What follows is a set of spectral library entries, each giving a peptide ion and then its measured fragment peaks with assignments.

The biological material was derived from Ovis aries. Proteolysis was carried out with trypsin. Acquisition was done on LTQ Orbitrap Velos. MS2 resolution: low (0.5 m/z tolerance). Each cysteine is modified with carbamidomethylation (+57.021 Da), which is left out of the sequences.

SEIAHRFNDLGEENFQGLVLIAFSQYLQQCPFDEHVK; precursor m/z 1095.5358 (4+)
493.4 20
494.3 18
496.5 20
512.2 19
627.5 22 y5
694.4 31 b6
730.6 19
750.2 25 b13²⁺
774.5 27 y6
786.4 17
807.2 30 b14²⁺
854.6 19 y7-NH3
871.6 100 y7
872.6 71 y7 13C
880.6 22 b15²⁺
929.7 22
936.0 19
945.8 64
956.4 18
973.1 31 b17²⁺
974.7 21
998.8 20
1006.6 21
1014.6 25 y8-NH3
1031.5 56 y8
1032.7 34 y8 13C
1036.7 18
1054.8 30
1055.8 25
1068.4 18
1070.8 64
1118.8 27
1124.6 19
1126.6 41
1135.9 30 b20²⁺
1136.8 19
1142.6 29 y9-NH3 or y29³⁺
1143.7 21
1159.6 48 y9
1161.7 17 y19²⁺
1181.5 18
1183.7 27 b10
1223.7 20 b11-NH3
1238.3 31
1242.0 23
1246.9 25 y21²⁺
1270.7 52
1271.7 44
1287.8 52 y10
1288.7 26 y10 13C
1311.2 53 y22²⁺
1369.8 29 b12
1385.3 26
1400.7 95 y11
1401.8 19 y11 13C
1402.9 21
1452.9 18
1499.9 19
1548.0 18
1564.0 60 y12
1594.9 17
1600.3 20
1997.2 18 y16
1998.3 19 y16 13C
Certainty: 0.99